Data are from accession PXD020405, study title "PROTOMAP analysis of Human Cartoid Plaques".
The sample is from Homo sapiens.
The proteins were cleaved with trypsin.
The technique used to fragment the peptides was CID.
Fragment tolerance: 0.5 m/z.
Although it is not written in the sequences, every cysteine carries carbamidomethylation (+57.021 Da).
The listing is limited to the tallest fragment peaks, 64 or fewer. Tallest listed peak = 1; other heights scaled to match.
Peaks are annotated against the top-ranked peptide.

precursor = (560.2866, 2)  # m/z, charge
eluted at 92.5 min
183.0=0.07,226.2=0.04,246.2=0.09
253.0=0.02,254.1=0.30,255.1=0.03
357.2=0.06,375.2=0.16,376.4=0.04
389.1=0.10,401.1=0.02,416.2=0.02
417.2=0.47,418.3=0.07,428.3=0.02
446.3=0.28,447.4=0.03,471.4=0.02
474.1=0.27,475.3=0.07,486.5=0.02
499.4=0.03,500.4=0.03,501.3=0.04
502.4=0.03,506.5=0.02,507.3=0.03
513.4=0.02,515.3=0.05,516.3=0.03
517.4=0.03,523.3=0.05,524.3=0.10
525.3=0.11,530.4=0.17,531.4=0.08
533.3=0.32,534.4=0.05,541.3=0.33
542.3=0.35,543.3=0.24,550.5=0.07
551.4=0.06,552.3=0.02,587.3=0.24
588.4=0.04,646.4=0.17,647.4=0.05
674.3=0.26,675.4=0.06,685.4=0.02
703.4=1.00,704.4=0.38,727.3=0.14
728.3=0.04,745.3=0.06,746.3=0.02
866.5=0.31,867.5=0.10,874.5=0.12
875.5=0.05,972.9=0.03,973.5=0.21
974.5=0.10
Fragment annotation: 183.0 [b2], 226.2 [a3], 246.2 [y2], 254.1 [b3], 357.2 [y3-H2O], 375.2 [y3], 376.4 [y3 13C], 389.1 [a4], 417.2 [b4], 418.3 [b4 13C], 428.3 [y4-H2O], 446.3 [y4], 447.4 [y4 13C], 474.1 [b5], 475.3 [b5 13C], 515.3 [y5-H2O], 533.3 [y5], 534.4 [y5 13C], 587.3 [b6], 588.4 [b6 13C], 646.4 [y6], 647.4 [y6 13C], 674.3 [b7], 675.4 [b7 13C], 685.4 [y7-H2O], 703.4 [y7], 704.4 [y7 13C], 727.3 [b8-H2O], 728.3 [b8-H2O 13C], 745.3 [b8], 746.3 [b8 13C], 866.5 [y8], 867.5 [y8 13C], 874.5 [b9], 875.5 [b9 13C], 973.5 [b10], 974.5 [b10 13C]
Peptide: [Formyl]-GPAYGLSAEVK
P(correct): 90%
Alternatives: none close
Monoisotopic mass: 1118.5608 Da; Mass error: -1.9 ppm; Explained intensity: 74%; Cleavages seen: 9 of 10; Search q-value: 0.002; Protein match: Calponin-1 (CNN1, P51911); Protein's organism: Homo sapiens; Measured neutral mass: 1118.559 Da